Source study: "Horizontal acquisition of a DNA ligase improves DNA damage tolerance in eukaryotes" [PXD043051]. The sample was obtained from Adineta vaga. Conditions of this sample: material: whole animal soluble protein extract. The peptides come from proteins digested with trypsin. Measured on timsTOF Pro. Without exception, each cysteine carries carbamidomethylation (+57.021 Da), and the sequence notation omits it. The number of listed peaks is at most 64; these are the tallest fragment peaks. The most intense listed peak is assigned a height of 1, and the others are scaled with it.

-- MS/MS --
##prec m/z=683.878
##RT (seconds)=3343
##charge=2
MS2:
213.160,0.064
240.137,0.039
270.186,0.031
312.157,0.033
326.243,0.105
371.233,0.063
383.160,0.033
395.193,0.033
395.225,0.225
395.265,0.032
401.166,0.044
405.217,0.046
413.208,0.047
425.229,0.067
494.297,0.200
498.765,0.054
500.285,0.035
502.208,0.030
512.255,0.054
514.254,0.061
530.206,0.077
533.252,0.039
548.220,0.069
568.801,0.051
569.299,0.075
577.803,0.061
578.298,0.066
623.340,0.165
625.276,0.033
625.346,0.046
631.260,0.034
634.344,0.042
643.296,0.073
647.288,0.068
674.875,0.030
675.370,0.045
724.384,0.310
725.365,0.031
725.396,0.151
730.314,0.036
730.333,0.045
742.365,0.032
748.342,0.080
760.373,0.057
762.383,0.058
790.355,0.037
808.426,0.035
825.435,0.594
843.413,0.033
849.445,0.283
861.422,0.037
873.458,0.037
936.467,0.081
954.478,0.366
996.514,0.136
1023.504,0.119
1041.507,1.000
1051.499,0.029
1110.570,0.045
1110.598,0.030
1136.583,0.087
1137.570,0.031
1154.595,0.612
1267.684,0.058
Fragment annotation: b2-H2O (240.137) | b3 (371.233) | b7^2 (425.229) | y8^2 (498.765) | b4-H2O (500.285) | parent-H2O^2 (674.875) | parent-NH3^2 (675.370) | b7 (849.445) | y8 (996.514)
Candidate: EKIFPSFTELR (uncertain)
Observed mass: 1365.741 Da